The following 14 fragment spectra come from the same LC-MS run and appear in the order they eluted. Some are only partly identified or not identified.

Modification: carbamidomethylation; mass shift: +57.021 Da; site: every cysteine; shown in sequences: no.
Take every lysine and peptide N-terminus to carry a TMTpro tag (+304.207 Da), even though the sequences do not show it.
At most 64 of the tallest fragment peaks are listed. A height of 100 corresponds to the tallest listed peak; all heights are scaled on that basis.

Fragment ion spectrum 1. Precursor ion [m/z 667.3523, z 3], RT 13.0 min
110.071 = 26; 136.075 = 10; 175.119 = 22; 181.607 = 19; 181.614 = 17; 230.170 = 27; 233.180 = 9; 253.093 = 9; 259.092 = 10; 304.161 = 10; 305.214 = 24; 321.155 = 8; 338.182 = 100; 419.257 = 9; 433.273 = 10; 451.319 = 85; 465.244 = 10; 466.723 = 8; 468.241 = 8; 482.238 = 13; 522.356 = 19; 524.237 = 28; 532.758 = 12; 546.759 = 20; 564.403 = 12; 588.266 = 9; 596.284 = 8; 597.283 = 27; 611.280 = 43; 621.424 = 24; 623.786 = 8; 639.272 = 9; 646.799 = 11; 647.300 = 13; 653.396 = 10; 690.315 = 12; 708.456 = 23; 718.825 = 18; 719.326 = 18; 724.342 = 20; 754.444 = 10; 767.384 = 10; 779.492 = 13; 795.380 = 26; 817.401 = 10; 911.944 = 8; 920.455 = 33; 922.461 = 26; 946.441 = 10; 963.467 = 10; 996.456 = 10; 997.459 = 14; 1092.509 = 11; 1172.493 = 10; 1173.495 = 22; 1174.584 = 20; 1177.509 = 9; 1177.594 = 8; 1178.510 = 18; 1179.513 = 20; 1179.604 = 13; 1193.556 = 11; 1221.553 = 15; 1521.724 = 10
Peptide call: RDEEEEEASGLK (confident)
Peaks accounted for: 451.32 is y1 | 611.28 is b7(2+) | 305.21 is whole tag | 621.42 is y3 | 708.46 is y4 | 546.76 is b6(2+) | 719.33 is b10(2+)+i | 718.83 is b10(2+) | 1221.55 is b7 | 647.30 is b8(2+)+i | 482.24 is b5(2+) | 779.49 is y5 | 690.32 is b9(2+) | 564.40 is y2 | 646.80 is b8(2+) | 1193.56 is a7 | 1092.51 is b6 | 1521.72 is y11-18 | 817.40 is b4-17 | 963.47 is b5 | 946.44 is b5-17

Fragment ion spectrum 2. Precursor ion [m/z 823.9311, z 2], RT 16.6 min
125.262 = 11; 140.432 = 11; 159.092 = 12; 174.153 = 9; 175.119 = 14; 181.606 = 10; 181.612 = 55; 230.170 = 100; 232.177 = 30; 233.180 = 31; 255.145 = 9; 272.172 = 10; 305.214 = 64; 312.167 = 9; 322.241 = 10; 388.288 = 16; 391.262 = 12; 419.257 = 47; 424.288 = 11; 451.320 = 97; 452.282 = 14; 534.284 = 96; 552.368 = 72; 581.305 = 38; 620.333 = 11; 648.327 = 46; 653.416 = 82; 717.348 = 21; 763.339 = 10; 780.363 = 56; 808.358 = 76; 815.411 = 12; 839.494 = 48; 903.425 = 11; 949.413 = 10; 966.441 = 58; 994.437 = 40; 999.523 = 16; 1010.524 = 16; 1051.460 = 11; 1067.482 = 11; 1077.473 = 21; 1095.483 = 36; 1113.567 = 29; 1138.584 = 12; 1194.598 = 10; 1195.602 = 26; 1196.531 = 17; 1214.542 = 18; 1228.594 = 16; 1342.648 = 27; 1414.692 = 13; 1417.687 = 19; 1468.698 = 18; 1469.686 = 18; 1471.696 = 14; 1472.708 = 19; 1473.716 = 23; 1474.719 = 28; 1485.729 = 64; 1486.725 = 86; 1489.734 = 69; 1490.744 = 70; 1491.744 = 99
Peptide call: NDNCWTTK (fairly confident)
Peaks accounted for: 451.32 is y1 | 534.28 is b2 | 653.42 is y3 | 808.36 is b4 | 552.37 is y2 | 305.21 is whole tag | 966.44 is a5 | 780.36 is a4 | 839.49 is y4 | 419.26 is b1 | 648.33 is b3 | 994.44 is b5 | 1095.48 is b6 | 1113.57 is y6 | 1077.47 is b6-18 | 1196.53 is b7 | 1228.59 is y7 | 999.52 is y5 | 815.41 is precursor-17(2+) | 159.09 is imm W | 391.26 is a1 | 620.33 is a3

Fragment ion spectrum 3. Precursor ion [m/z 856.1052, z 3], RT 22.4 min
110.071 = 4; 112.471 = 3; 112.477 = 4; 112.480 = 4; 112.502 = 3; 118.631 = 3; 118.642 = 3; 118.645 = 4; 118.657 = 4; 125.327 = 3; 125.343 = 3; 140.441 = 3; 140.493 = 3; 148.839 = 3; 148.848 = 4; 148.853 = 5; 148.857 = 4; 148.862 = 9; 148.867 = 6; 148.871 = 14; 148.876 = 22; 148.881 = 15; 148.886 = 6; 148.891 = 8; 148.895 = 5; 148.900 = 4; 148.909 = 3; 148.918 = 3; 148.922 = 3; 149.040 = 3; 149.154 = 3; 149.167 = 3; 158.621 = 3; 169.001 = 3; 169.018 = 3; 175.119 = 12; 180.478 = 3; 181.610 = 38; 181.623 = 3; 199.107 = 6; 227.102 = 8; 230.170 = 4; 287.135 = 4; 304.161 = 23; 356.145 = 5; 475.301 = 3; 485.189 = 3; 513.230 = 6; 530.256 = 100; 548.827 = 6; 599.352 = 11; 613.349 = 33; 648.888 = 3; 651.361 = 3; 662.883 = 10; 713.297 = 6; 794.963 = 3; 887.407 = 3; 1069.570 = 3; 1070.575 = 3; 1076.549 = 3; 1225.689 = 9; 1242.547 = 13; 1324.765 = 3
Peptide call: KTEEEVPEEELDPEER (fairly confident)
Peaks accounted for: 530.26 is y4 | 613.35 is b5(2+) | 304.16 is y2 | 1242.55 is y10 | 175.12 is y1 | 662.88 is b6(2+) | 1225.69 is b5 | 227.10 is int. PE | 548.83 is b4(2+) | 513.23 is y4-17 | 199.11 is int. PE-28 | 713.30 is int. PEEELD | 356.15 is int. PEE | 287.14 is y2-17 | 485.19 is int. PEEE | 887.41 is y7 | 1324.77 is b6 | 475.30 is b3-18(2+)

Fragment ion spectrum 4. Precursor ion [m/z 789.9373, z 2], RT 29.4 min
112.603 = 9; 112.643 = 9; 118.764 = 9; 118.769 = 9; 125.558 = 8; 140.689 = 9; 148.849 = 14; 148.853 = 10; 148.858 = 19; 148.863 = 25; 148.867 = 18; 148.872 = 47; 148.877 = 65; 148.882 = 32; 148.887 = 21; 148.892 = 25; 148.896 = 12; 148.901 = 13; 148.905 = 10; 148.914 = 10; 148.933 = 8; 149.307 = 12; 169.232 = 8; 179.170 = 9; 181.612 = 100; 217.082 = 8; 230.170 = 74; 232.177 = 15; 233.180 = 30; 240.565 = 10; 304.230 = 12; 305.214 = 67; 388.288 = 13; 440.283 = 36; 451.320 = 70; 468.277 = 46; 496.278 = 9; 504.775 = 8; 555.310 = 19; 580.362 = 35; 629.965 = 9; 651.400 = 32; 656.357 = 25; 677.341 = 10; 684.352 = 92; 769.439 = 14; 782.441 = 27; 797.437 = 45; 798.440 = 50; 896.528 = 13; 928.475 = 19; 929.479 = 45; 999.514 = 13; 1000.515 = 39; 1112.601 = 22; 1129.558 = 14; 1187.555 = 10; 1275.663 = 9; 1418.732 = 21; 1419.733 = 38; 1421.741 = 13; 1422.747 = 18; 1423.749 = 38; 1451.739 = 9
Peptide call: YSEIMAEK (confident)
Peaks accounted for: 684.35 is b3 | 451.32 is y1 | 305.21 is whole tag | 468.28 is b1 | 797.44 is b4 | 440.28 is a1 | 580.36 is y2 | 651.40 is y3 | 782.44 is y4 | 656.36 is a3 | 928.48 is b5 | 555.31 is b2 | 769.44 is a4 | 999.51 is b6

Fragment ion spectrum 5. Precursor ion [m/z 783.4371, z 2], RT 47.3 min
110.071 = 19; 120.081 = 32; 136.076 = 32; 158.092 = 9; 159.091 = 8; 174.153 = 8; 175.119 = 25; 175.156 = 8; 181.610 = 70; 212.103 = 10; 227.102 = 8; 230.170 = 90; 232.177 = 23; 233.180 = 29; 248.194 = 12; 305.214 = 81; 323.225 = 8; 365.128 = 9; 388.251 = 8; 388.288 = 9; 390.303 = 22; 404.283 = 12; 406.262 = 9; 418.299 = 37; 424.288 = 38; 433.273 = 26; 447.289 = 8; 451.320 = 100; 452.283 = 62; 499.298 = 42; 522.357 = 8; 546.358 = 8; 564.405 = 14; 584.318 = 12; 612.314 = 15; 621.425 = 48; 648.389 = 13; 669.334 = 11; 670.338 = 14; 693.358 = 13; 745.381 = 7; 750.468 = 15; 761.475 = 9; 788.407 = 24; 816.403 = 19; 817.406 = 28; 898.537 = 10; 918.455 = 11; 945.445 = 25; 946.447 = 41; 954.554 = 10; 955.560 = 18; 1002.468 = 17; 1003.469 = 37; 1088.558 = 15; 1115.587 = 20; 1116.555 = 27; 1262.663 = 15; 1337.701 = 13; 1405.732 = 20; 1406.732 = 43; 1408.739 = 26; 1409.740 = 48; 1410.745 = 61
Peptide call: FCGFEGLK (confident)
Peaks accounted for: 451.32 is y1 | 305.21 is whole tag | 452.28 is b1 | 621.43 is y3 | 424.29 is a1 | 120.08 is imm F | 945.45 is b5 | 788.41 is a4 | 816.40 is b4 | 1002.47 is b6 | 750.47 is y4 | 612.31 is b2 | 564.41 is y2 | 584.32 is a2 | 669.33 is b3 | 954.55 is y6 | 365.13 is int. CGF

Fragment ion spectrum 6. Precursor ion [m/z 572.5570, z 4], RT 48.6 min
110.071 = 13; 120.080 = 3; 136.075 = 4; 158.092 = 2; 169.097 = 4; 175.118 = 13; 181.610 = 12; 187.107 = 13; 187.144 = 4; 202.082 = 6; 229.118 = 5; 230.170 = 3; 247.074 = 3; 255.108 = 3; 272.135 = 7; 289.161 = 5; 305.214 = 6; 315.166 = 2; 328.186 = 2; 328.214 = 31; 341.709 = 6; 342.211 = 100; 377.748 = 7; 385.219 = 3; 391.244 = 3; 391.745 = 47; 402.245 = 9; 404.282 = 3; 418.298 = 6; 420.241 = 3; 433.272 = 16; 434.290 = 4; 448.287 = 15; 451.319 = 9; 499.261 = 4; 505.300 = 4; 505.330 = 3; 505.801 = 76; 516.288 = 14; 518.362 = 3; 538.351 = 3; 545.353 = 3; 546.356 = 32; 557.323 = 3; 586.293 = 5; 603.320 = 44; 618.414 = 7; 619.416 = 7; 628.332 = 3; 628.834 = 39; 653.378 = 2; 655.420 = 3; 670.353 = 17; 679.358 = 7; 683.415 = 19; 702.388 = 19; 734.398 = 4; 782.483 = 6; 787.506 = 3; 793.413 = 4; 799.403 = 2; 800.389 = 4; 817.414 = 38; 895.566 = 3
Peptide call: QIHVIDMDTIDVSNLNR (confident)
Peaks accounted for: 342.21 is b3(2+) | 505.80 is b6(2+) | 391.75 is b4(2+) | 603.32 is y5 | 628.83 is b8(2+) | 817.41 is y7 | 546.36 is b2 | 702.39 is y6 | 683.42 is b3 | 670.35 is b9-18(2+) | 433.27 is b1 | 448.29 is b5(2+) | 516.29 is y4 | 110.07 is imm H | 187.11 is int. VS | 175.12 is y1 | 402.25 is y3 | 272.14 is y2-17 | 679.36 is b9(2+) | 202.08 is int. SN | 782.48 is b4 | 305.21 is whole tag | 289.16 is y2 | 586.29 is y5-17 | 229.12 is int. ID | 499.26 is y4-17 | 793.41 is b11(2+) | 800.39 is y7-17 | 169.10 is int. VS-18 | 655.42 is a3 | 518.36 is a2 | 385.22 is y3-17 | 247.07 is int. DM | 895.57 is b5 | 158.09 is y1-17 | 328.19 is int. VID | 315.17 is int. SNL | 799.40 is y7-18

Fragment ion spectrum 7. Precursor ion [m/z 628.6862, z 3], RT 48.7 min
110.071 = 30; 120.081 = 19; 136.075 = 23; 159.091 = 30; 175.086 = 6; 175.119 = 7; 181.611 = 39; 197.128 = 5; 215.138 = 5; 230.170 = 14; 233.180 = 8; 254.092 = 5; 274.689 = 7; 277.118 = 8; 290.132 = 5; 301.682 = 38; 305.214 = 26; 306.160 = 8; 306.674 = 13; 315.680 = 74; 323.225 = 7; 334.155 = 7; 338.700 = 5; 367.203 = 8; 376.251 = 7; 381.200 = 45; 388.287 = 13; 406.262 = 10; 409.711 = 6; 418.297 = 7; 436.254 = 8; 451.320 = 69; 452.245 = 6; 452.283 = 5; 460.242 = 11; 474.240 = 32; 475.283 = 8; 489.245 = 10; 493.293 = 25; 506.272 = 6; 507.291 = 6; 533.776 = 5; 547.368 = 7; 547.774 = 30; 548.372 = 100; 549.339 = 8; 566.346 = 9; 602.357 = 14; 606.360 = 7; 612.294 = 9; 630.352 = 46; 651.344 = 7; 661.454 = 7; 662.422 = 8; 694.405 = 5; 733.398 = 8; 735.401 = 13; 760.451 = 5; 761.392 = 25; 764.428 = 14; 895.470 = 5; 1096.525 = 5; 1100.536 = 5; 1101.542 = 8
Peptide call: TSHMWFEIPK (confident)
Peaks accounted for: 548.37 is y2 | 315.68 is b3(2+) | 451.32 is y1 | 630.35 is b3 | 381.20 is b4(2+) | 474.24 is b5(2+) | 110.07 is imm H | 159.09 is imm W | 547.77 is b6(2+) | 305.21 is whole tag | 761.39 is b4 | 493.29 is b2 | 120.08 is imm F | 602.36 is a3 | 306.67 is b3-18(2+) | 406.26 is b1 | 612.29 is b7(2+) | 733.40 is a4 | 277.12 is int. FE | 306.16 is int. WF-28 | 475.28 is b2-18 | 661.45 is y3 | 334.16 is int. WF | 274.69 is y2(2+)

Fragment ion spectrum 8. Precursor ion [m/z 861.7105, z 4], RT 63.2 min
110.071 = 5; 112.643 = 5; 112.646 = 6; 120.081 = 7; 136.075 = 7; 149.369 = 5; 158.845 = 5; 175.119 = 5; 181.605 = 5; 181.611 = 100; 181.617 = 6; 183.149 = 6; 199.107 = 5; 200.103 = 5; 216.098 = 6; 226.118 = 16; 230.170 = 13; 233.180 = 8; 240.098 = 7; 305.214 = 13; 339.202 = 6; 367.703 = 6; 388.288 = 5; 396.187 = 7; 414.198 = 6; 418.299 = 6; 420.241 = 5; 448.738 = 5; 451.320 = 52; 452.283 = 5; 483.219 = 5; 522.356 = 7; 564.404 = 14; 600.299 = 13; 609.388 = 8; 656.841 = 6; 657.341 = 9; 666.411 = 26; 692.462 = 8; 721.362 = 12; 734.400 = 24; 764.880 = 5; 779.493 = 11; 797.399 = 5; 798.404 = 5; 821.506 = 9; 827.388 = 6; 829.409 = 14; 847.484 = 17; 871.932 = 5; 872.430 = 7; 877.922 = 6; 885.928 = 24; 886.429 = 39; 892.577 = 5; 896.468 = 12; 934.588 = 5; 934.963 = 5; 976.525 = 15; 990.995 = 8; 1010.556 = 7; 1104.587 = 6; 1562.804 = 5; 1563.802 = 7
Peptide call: TQAEIEQEM[+15.9949]ATLQYTNPQLLEQLK (fairly confident)
Peaks accounted for: 451.32 is y1 | 734.40 is b4 | 847.48 is b5 | 976.53 is b6 | 564.40 is y2 | 305.21 is whole tag | 821.51 is y4 | 692.46 is y3 | 136.08 is imm Y | 339.20 is int. PQL | 1104.59 is b7 | 452.28 is int. PQLL | 934.59 is y5

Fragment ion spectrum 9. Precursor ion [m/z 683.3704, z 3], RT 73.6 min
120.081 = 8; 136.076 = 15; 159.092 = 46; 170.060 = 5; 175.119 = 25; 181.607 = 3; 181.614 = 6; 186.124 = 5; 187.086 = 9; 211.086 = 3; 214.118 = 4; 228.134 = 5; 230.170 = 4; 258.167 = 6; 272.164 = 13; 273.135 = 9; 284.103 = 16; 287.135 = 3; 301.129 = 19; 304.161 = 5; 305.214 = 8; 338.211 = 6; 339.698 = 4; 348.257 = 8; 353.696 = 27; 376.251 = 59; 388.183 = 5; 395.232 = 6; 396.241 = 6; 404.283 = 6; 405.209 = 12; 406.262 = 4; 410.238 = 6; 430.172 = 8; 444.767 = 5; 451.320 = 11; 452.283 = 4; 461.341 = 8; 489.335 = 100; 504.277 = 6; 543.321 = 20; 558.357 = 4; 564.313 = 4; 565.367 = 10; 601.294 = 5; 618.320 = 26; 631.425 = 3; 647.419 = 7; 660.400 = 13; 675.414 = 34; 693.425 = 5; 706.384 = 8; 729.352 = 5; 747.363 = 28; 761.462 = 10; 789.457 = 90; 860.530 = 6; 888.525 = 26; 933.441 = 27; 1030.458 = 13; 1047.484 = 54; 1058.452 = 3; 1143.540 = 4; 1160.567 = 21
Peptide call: AIWNVINWENVTER (confident)
Peaks accounted for: 489.34 is b2 | 789.46 is b4 | 376.25 is b1 | 1047.48 is y8 | 159.09 is imm W | 675.41 is b3 | 747.36 is y6 | 933.44 is y7 | 618.32 is y5 | 888.53 is b5 | 175.12 is y1 | 1160.57 is y9 | 301.13 is int. WN | 1030.46 is y8-17 | 405.21 is y3 | 761.46 is a4 | 273.14 is int. WN-28 | 348.26 is a1 | 305.21 is whole tag | 461.34 is a2 | 430.17 is int. NWE | 647.42 is a3 | 504.28 is y4 | 860.53 is a5 | 186.12 is int. NV-28 | 601.29 is y5-17 | 304.16 is y2 | 228.13 is int. IN | 388.18 is y3-17 | 729.35 is y6-18 | 1143.54 is y9-17 | 214.12 is int. NV | 287.14 is y2-17

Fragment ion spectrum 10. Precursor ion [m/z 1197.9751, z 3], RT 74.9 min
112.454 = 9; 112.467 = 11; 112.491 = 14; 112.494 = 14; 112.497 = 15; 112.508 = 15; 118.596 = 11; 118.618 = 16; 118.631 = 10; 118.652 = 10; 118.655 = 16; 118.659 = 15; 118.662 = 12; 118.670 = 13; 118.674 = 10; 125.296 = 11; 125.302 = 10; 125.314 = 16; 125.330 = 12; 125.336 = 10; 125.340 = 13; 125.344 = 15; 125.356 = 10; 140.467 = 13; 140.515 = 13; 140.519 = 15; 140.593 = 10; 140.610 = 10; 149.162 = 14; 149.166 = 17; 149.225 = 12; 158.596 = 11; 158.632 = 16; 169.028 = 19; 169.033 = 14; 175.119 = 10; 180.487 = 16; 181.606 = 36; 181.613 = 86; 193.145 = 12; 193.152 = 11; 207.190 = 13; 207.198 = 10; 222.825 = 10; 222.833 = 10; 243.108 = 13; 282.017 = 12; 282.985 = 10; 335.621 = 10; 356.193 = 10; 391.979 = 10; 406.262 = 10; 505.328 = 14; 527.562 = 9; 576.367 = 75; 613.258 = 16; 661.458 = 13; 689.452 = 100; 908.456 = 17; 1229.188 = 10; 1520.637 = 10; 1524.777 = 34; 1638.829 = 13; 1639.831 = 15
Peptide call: TVAIPSGENQINQIALNPTGTFLYAASGNAVR (fairly confident)
Peaks accounted for: 689.45 is b4 | 576.37 is b3 | 1524.78 is y15 | 908.46 is y9 | 613.26 is int. PSGENQ | 1639.83 is y16+i | 505.33 is b2 | 661.46 is a4 | 1638.83 is y16 | 243.11 is int. GNA | 406.26 is b1 | 175.12 is y1 | 356.19 is int. NQI

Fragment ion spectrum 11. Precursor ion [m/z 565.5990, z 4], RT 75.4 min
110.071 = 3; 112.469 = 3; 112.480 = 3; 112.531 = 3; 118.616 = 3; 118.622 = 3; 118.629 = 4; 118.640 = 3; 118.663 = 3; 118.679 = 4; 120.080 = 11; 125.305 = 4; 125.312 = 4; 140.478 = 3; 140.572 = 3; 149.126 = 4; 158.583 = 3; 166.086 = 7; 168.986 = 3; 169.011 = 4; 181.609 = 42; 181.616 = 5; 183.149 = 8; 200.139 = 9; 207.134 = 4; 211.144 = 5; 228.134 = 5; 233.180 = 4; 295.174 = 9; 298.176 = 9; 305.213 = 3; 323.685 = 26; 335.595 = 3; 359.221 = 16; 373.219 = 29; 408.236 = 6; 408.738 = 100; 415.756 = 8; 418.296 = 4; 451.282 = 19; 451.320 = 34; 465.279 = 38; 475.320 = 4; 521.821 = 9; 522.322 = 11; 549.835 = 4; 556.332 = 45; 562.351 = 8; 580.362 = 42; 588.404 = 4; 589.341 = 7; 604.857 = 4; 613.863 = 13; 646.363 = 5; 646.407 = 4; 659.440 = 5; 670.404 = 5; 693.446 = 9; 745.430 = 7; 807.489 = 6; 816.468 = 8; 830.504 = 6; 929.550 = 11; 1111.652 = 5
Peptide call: FHGVAILSPLLNIEK (confident)
Peaks accounted for: 408.74 is b5(2+) | 556.33 is b8-18(2+) | 580.36 is y2 | 465.28 is b6(2+) | 451.32 is y1 | 373.22 is b4(2+) | 323.69 is b3(2+) | 613.86 is b9(2+) | 929.55 is b6 | 120.08 is imm F | 522.32 is b7(2+)+i | 521.82 is b7(2+) | 693.45 is y3 | 200.14 is int. LN-28 | 298.18 is int. LSP | 295.17 is b2(2+) | 816.47 is b5 | 183.15 is int. PL-28 | 562.35 is y2-18 | 745.43 is b4 | 589.34 is b2 | 807.49 is y4 | 1111.65 is b8-18 | 228.13 is int. LN | 211.14 is int. PL | 670.40 is b10(2+) | 646.36 is b3 | 604.86 is b9-18(2+) | 305.21 is whole tag | 110.07 is imm H

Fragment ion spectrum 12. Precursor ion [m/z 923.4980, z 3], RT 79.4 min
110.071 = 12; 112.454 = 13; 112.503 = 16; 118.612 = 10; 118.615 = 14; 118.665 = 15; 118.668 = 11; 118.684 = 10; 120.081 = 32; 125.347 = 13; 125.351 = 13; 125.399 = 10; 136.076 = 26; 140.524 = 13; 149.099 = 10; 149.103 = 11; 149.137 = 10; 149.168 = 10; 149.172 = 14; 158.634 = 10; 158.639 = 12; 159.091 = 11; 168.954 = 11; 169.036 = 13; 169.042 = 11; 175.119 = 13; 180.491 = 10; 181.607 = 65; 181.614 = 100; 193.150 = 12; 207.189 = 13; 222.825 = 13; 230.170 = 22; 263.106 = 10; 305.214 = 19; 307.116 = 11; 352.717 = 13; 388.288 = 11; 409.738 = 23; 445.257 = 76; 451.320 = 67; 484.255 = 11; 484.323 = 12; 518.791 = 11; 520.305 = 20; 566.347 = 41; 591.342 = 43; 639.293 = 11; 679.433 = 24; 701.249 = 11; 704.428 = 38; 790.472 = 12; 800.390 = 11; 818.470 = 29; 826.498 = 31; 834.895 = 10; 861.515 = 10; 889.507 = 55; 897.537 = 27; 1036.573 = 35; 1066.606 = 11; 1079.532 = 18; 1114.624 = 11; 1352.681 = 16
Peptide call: SQALNAFGSGDYTAAIAFLDK (confident)
Peaks accounted for: 451.32 is y1 | 889.51 is b6 | 591.34 is b3 | 566.35 is y2 | 704.43 is b4 | 1036.57 is b7 | 120.08 is imm F | 826.50 is y4 | 818.47 is b5 | 897.54 is y5 | 136.08 is imm Y | 679.43 is y3 | 520.31 is b2 | 305.21 is whole tag | 1352.68 is b11 | 790.47 is a5 | 861.52 is a6

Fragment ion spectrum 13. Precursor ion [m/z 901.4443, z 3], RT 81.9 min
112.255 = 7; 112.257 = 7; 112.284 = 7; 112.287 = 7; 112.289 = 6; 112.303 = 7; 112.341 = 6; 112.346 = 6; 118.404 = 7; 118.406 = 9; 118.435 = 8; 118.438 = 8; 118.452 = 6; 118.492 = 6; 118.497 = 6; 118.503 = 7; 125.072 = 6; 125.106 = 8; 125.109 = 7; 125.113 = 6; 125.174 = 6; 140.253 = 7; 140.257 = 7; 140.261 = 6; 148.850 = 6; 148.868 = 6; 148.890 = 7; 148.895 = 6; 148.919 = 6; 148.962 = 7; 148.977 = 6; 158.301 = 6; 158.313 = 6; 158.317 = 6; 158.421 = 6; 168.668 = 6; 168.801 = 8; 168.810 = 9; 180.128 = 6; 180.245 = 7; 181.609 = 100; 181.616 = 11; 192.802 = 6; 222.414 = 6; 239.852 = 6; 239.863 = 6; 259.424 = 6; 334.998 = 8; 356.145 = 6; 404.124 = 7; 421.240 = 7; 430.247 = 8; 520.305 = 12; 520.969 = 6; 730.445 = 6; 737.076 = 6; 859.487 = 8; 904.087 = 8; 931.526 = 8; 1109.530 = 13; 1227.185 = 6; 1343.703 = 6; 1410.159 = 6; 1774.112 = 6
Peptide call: NTPIEALCENFPEEMATYLR (tentative)
Peaks accounted for: 1109.53 is y9 | 520.31 is b2 | 859.49 is b5 | 730.45 is b4

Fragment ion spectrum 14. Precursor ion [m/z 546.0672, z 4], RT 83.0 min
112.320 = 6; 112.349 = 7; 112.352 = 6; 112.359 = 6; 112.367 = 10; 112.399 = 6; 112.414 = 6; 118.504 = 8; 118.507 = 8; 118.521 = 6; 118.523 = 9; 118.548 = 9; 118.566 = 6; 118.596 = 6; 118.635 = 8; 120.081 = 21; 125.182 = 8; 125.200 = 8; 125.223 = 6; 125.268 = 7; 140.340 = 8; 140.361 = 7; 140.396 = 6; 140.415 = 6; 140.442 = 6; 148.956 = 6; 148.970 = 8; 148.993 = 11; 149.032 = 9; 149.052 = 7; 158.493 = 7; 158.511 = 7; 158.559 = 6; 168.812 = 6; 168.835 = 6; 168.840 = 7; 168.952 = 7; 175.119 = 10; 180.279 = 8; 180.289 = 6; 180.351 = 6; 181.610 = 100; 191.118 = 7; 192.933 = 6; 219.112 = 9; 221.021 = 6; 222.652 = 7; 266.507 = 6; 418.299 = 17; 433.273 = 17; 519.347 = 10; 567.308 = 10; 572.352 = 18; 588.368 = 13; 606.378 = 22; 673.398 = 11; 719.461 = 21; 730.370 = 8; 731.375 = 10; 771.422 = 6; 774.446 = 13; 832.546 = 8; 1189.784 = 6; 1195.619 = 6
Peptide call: LTSIIFAEDITTGQVLR (confident)
Peaks accounted for: 606.38 is b3 | 120.08 is imm F | 719.46 is b4 | 572.35 is y5 | 418.30 is b1 | 588.37 is b3-18 | 774.45 is y7 | 673.40 is y6 | 519.35 is b2 | 175.12 is y1 | 832.55 is b5

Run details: Species of origin: Homo sapiens. The sample: material: Merkel cell carcinoma cells. The digestion used trypsin. The mass spectrometer used was Orbitrap Eclipse, with HCD as the fragmentation method.